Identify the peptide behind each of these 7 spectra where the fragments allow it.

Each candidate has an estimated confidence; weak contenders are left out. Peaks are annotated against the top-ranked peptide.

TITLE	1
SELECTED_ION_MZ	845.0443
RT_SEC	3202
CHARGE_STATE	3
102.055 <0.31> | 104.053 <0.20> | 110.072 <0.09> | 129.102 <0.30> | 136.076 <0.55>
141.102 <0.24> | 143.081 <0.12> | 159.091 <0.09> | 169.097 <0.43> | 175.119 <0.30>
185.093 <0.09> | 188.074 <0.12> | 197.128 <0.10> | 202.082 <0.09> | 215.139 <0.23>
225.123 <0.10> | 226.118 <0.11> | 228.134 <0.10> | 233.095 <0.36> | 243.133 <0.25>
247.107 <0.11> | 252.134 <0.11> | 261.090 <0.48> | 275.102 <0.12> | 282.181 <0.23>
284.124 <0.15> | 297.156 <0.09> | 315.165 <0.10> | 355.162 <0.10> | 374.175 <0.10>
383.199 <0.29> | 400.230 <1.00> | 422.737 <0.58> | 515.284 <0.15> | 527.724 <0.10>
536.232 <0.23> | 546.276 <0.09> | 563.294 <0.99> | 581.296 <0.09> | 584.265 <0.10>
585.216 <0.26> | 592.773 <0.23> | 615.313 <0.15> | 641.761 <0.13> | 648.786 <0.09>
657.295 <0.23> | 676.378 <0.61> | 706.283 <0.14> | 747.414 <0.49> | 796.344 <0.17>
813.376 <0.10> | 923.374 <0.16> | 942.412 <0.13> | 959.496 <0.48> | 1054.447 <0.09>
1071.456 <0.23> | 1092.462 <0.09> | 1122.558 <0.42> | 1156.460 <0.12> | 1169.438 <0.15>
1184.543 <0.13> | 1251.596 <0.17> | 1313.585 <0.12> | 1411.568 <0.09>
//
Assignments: 175.119 [y1 +R]; 400.230 [y3 +PQ]; 563.294 [y4 +Y]; 676.378 [y5 +L]; 747.414 [y6 +A]; 422.737 [y7^2+ +P]; 959.496 [y8 +D]; 1122.558 [y9 +Y]; 1251.596 [y10 +E]; 129.102 [b2^2+ +KK]; 615.313 [b5 +END]; 1169.438 [b9]; 585.216 [b9^2+]; 641.761 [b10^2+ +L]; 1411.568 [b11 +E]; 706.283 [b11^2+]; 813.376 [b7-H3PO4]; 942.412 [b8-H3PO4]; 1071.456 [b9-H3PO4]; 536.232 [b9-H3PO4^2+]; 1184.543 [b10-H3PO4]; 592.773 [b10-H3PO4^2+]; 1313.585 [b11-H3PO4]; 657.295 [b11-H3PO4^2+]; 796.344 [b13-H3PO4^2+]; 141.102 [int. PA-CO]; 169.097 [int. PA]; 215.139 [int. EL-CO]; 225.123 [int. EL-H2O]; 226.118 [int. PQ]; 243.133 [int. EL]; 282.181 [int. PAL]; 284.124 [int. DPA]; 102.055 [E immonium]; 136.076 [Y immonium]
Peptide call: KKENDS[Phospho]EEELEYDPALYPQR, probability 95%
Bonds covered: 12 of 19; Measured neutral mass: 2532.111 Da

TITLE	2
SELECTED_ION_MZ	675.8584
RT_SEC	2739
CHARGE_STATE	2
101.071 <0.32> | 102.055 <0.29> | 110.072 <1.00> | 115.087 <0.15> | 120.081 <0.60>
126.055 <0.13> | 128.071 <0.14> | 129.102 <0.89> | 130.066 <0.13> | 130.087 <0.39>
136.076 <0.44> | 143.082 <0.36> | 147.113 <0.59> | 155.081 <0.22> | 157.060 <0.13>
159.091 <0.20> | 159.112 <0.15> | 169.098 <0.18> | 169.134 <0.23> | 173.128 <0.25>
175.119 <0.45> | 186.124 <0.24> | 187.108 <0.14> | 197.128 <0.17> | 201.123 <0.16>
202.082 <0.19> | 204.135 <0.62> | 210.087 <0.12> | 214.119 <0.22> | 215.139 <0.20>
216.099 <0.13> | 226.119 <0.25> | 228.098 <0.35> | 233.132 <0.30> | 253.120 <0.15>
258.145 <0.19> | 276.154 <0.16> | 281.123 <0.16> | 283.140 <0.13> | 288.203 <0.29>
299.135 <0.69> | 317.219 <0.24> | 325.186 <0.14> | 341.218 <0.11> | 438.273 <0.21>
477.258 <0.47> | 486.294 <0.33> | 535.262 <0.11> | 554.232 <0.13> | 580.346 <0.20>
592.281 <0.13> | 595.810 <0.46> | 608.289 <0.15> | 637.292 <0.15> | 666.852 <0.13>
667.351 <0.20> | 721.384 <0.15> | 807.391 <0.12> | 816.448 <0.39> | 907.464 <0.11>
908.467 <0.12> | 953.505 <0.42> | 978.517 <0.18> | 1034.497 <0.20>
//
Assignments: 147.113 [y1 +K]; 204.135 [y2 +G]; 317.219 [y3 +I]; 816.448 [y8]; 953.505 [y9 +H]; 477.258 [y9^2+]; 228.098 [b2 +[Acetyl]-AN]; 299.135 [b3 +A]; 535.262 [b5 +VH]; 592.281 [b6 +G]; 1034.497 [b10]; 129.102 [y1-H2O]; 130.087 [y1-NH3]; 186.124 [y2-H2O]; 187.108 [y2-NH3]; 210.087 [b2-H2O]; 281.123 [b3-H2O]; 666.852 [parent-H2O^2+]; 102.055 [E immonium]; 110.072 [H immonium]; 667.351 [parent-H2O^2+ M+1]
Peptide call: [Acetyl]-ANAVHGLAEEIGK, probability 85%
Bonds covered: 8 of 12; Measured neutral mass: 1349.702 Da

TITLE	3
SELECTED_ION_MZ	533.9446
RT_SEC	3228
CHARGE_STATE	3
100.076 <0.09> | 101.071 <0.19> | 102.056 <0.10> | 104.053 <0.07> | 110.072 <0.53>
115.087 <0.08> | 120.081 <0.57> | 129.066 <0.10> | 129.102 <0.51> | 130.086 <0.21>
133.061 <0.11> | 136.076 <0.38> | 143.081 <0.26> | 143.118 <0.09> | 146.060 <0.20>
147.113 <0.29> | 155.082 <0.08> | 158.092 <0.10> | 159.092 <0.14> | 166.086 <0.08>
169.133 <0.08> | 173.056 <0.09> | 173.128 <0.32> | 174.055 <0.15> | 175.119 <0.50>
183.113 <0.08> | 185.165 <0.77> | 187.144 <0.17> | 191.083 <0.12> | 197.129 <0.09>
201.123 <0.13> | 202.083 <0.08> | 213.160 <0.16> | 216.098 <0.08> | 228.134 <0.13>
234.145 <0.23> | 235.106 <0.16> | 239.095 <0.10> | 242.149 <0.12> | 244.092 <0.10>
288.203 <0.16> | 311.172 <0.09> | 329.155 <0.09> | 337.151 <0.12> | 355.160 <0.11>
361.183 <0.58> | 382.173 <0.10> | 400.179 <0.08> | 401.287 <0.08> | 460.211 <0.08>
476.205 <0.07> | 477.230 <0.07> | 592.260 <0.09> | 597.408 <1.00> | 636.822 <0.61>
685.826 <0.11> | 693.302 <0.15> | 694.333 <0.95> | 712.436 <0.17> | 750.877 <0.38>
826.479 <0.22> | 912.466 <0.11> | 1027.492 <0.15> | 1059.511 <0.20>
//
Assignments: 175.119 [y1 +R]; 361.183 [y3 +GE]; 476.205 [y4 +D]; 1059.511 [y9]; 636.822 [y11^2+ +GR]; 694.333 [y12^2+ +N[Deamidated]]; 750.877 [y13^2+ +L]; 213.160 [b2 +VL]; 158.092 [y1-NH3]; 685.826 [y12-NH3^2+]; 311.172 [b6-NH3^2+]; 185.165 [a2]; 329.155 [int. N[Deamidated]GR]; 102.056 [E immonium]; 104.053 [M immonium]
Peptide call: VLN[Deamidated]GRPELMIDGER, probability 50%
Measured neutral mass: 1598.812 Da

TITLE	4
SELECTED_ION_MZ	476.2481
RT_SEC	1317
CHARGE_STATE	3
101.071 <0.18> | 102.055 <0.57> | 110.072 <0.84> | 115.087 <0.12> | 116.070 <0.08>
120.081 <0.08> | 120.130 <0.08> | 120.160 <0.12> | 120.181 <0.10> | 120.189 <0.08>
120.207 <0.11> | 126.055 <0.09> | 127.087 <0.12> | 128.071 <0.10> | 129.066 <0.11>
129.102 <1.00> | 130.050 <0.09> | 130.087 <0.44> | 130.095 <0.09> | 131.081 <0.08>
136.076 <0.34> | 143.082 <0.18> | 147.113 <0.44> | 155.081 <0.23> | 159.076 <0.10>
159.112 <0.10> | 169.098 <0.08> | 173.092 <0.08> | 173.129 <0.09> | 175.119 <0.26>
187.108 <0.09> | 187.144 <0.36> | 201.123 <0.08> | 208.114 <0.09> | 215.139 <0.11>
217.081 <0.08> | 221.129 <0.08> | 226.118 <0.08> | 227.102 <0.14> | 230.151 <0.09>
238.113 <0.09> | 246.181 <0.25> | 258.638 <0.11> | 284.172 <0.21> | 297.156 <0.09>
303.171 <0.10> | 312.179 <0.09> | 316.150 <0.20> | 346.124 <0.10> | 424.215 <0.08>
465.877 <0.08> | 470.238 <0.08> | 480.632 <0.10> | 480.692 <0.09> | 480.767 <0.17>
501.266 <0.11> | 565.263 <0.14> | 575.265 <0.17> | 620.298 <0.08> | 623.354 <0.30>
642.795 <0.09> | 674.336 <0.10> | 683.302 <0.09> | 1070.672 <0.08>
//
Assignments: 147.113 [y1 +K]; 284.172 [y2 +H]; 623.354 [y5 +PEL]; 312.179 [y5^2+]; 230.151 [b2 +TK]; 575.265 [b5 +SEE]; 674.336 [b6 +V]; 129.102 [y1-H2O]; 130.087 [y1-NH3]; 303.171 [y5-H2O^2+]; 470.238 [parent-NH3^3+]; 346.124 [int. SEE]; 102.055 [E immonium]; 110.072 [H immonium]
Peptide call: TKSEEVEPELHK via the M+1 peak, probability 99%
Bonds covered: 6 of 11; Measured neutral mass: 1425.722 Da (M+1 peak)

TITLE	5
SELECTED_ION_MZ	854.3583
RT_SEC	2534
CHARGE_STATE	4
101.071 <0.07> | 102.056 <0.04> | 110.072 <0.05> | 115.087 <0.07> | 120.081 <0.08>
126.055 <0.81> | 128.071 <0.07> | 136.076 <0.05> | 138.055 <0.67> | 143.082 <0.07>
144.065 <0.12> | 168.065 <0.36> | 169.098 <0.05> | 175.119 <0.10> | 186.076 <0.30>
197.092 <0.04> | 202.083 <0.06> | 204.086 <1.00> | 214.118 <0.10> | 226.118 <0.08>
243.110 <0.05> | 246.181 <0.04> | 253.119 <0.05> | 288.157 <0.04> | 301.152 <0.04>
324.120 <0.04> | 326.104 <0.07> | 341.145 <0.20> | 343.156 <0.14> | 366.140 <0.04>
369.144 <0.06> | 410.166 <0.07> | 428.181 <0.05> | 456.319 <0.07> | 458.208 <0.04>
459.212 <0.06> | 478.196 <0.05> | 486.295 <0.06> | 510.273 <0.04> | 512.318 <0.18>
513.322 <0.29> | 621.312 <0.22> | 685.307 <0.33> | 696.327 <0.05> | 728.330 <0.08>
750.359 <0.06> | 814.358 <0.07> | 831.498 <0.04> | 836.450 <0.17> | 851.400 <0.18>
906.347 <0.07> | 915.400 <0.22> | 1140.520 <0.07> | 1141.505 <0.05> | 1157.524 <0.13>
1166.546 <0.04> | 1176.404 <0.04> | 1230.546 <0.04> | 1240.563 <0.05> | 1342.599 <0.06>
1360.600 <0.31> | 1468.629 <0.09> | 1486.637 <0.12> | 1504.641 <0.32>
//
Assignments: 175.119 [y1 +R]; 459.212 [y3 +HM[Oxidation]]; 685.307 [y5 +PE]; 343.156 [y5^2+]; 814.358 [y6 +E]; 915.400 [y7 +T]; 458.208 [y7^2+]; 1230.546 [y10 +DSI]; 728.330 [y12^2+ +PQ]; 214.118 [b2 +VN]; 301.152 [b3 +S]; 906.347 [b17^2+]; 621.312 [y5-CH4SO]; 750.359 [y6-CH4SO]; 851.400 [y7-CH4SO]; 1166.546 [y10-CH4SO]; 696.327 [y12-CH4SO^2+]; 197.092 [b2-NH3]; 101.071 [Q immonium]; 102.056 [E immonium]; 110.072 [H immonium]; 120.081 [F immonium]
Peptide call: VNSNQNQN[Deamidated]GNSNGHDDDFPQDSITEPEHM[Oxidation]R via the M+1 peak, probability 30%; else VNSNQNQNGNSN[Deamidated]GHDDDFPQDSITEPEHM[Oxidation]R via the M+1 peak, probability 30%; else VNSNQNQNGNSNGHDDDFPQDSITEPEHM[Oxidation]R via the M+2 peak, probability 5%; else VNSNQN[Deamidated]QNGNSNGHDDDFPQDSITEPEHM[Oxidation]R via the M+1 peak, probability 5%
Measured neutral mass: 3413.404 Da (M+1 peak)

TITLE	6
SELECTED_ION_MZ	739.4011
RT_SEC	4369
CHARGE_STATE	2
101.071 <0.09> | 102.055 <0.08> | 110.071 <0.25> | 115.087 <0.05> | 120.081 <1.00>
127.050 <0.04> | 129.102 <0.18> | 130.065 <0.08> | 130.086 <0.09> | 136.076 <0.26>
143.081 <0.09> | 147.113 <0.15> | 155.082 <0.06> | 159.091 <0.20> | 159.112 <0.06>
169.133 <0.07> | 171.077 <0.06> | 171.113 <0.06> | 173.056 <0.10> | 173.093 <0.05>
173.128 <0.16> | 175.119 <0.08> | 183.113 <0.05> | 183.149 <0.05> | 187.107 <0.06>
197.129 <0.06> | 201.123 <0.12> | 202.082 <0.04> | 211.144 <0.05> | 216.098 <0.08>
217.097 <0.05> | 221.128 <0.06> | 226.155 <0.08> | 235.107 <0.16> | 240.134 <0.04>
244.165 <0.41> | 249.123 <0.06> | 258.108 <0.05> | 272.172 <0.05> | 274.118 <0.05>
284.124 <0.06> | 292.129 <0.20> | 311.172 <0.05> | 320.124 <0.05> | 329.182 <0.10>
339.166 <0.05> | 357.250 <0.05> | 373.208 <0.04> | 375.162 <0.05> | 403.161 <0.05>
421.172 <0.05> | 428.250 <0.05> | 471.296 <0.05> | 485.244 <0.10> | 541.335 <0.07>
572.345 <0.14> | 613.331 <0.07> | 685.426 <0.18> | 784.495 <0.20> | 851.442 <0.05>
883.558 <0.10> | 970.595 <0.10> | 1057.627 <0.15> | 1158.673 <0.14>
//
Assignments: 147.113 [y1 +K]; 244.165 [y2 +P]; 357.250 [y3 +L]; 471.296 [y4 +N]; 572.345 [y5 +T]; 685.426 [y6 +I]; 784.495 [y7 +V]; 883.558 [y8 +V]; 970.595 [y9 +S]; 1057.627 [y10 +S]; 1158.673 [y11 +T]; 173.056 [b2 +GN[Deamidated]]; 320.124 [b3 +F]; 421.172 [b4 +T]; 129.102 [y1-H2O]; 130.086 [y1-NH3]; 226.155 [y2-H2O]; 403.161 [b4-H2O]; 292.129 [a3]; 159.112 [int. SV-CO]; 183.149 [int. LP-CO]; 187.107 [int. SV]; 211.144 [int. LP]; 216.098 [int. TN]; 221.128 [int. FT-CO]; 249.123 [int. FT]; 311.172 [int. ITN-H2O]; 329.182 [int. ITN]; 373.208 [int. SSVV]; 428.250 [int. VITN]; 120.081 [F immonium]
Peptide call: GN[Deamidated]FTSSVVITNLPK, probability 98%
Bonds covered: 12 of 13; Measured neutral mass: 1476.788 Da

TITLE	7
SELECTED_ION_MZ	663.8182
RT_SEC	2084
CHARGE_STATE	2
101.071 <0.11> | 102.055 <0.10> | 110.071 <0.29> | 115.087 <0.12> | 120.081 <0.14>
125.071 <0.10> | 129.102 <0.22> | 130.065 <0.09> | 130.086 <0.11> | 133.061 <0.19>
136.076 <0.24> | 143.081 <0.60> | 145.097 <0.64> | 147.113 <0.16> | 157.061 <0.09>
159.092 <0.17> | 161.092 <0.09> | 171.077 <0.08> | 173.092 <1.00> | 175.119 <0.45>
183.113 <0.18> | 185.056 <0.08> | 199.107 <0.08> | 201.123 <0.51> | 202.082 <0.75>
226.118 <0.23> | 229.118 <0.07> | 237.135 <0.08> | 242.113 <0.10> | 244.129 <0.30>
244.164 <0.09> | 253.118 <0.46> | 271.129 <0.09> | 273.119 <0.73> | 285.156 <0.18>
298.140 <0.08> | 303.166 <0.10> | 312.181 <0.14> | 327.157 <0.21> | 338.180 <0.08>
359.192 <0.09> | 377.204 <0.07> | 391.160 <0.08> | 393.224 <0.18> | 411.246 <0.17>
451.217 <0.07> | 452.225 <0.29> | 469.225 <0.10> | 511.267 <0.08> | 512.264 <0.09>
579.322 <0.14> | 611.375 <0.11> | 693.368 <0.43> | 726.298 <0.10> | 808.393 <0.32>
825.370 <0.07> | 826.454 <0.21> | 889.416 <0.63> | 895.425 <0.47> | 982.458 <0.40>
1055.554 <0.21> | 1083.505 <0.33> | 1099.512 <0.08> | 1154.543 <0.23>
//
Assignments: 175.119 [y1 +R]; 393.224 [y3 +FA]; 579.322 [y5 +SV]; 693.368 [y6 +N]; 808.393 [y7 +N[Deamidated]]; 895.425 [y8 +S]; 982.458 [y9 +S]; 1083.505 [y10 +T]; 1154.543 [y11 +A]; 173.092 [b2 +TA]; 244.129 [b3 +A]; 338.180 [y6-H2O^2+]; 226.118 [b3-H2O]; 145.097 [a2]; 120.081 [F immonium]
Peptide call: TAATSSN[Deamidated]NSVFAR, probability 95%
Bonds covered: 9 of 12; Measured neutral mass: 1325.622 Da

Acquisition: Source organism: Drosophila melanogaster. The protein sample was treated with trypsin for digestion. Mass spectrometer Q Exactive, fragmentation HCD.